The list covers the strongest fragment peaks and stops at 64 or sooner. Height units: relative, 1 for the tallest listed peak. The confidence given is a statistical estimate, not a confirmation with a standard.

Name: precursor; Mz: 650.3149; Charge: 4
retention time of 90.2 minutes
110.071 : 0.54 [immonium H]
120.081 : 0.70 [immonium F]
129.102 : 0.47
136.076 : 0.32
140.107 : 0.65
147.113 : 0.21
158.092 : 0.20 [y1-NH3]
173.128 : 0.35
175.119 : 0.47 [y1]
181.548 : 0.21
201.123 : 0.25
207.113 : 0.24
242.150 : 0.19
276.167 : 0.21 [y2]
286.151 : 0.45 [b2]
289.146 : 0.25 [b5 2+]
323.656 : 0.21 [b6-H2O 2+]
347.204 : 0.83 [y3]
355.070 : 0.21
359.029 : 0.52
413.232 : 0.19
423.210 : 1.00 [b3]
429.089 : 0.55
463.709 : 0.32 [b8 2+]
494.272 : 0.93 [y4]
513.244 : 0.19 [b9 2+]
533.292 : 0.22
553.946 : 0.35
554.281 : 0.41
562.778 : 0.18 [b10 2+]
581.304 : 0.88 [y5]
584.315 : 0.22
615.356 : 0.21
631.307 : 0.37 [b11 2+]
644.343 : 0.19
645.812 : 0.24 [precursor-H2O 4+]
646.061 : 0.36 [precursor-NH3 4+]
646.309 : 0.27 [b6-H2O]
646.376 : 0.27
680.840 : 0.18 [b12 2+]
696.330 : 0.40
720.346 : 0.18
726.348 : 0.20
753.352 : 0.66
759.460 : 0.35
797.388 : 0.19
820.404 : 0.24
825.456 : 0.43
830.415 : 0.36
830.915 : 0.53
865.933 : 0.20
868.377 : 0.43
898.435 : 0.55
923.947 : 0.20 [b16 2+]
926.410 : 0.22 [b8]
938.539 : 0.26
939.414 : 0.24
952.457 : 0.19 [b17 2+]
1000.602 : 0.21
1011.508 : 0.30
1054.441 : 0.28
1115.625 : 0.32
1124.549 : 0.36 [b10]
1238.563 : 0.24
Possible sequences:
- ERHPGSFDVVHVK[Carboxymethyl]DANGNSFATR, 0.65
Measured neutral mass: 2597.230 Da

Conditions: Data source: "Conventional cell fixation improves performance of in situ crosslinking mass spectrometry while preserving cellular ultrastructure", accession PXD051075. Species in the dataset: Escherichia coli and Homo sapiens. Conditions of this sample: strain: A549; material: cells; treatment: 4% formaldehyde fixation; dose: 1 mM labeling reagent; time: 30 min labeling; medium: Ham's F-12K with 10% FBS. Digestion protease: trypsin. The fragmentation method was HCD, and the measurements were made on Orbitrap Eclipse.